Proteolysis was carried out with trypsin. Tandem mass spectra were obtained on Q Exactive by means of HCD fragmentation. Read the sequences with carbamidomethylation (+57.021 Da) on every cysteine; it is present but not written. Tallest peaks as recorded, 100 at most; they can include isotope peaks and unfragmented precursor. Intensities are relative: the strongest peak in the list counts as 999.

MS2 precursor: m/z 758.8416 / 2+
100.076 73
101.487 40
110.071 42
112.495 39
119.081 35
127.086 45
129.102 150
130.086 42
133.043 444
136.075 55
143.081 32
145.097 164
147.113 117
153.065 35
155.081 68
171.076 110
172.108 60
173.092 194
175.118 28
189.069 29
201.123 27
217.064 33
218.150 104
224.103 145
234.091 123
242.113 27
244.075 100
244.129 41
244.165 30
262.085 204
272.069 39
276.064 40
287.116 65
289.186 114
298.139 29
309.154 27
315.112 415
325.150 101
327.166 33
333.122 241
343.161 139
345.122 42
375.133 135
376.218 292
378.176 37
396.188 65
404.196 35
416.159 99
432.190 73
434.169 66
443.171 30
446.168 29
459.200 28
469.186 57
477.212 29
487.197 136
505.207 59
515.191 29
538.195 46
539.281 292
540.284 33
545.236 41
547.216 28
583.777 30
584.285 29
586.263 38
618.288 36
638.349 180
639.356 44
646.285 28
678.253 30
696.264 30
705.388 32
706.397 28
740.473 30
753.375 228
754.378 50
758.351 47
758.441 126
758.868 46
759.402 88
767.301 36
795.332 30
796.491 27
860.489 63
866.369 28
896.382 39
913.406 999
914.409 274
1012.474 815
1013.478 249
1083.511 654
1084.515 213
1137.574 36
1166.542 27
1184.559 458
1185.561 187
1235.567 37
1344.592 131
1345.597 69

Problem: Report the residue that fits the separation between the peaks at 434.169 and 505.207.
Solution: The gap is 71.038, which matches alanine (A), residue mass 71.037.

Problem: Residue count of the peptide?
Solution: Number of residues: 14.

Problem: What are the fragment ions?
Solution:
147.113  y1 +K
218.150  y2 +A
289.186  y3 +A
376.218  y4 +S
539.281  y5 +Y
638.349  y6 +V
753.375  y7 +D
913.406  y8 +C
1012.474  y9 +V
1083.511  y10 +A
1184.559  y11 +T
1344.592  y12 +C
173.092  b2 +AT
333.122  b3 +C
434.169  b4 +T
505.207  b5 +A
129.102  y1-H2O
130.086  y1-NH3
201.123  y2-NH3
896.382  y8-NH3
1166.542  y11-H2O
583.777  y11-H2O²⁺
155.081  b2-H2O
315.112  b3-H2O
416.159  b4-H2O
487.197  b5-H2O
586.263  b6-H2O
145.097  a2
477.212  a5
143.081  AA internal
234.091  TC-CO internal
244.075  TC-H2O internal
262.085  TC internal
276.064  CD internal
375.133  VCD internal
432.190  CTAV internal
446.168  AVCD internal
538.195  CDVY internal
133.043  C(cam) immonium
136.075  Y immonium
540.284  y5 iso1
639.356  y6 iso1
754.378  y7 iso1
914.409  y8 iso1
1013.478  y9 iso1
1084.515  y10 iso1
1185.561  y11 iso1
1345.597  y12 iso1

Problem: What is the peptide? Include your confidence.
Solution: {"ATCTAVCDVYSAAK": 0.99}

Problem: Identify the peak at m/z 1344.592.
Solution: m/z 1344.592 is identified as y12, representing the last 12 residues (CTAVCDVYSAAK), charge 1+.

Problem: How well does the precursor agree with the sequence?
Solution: The m/z should be 758.8422 in theory, so the error is -0.7 ppm.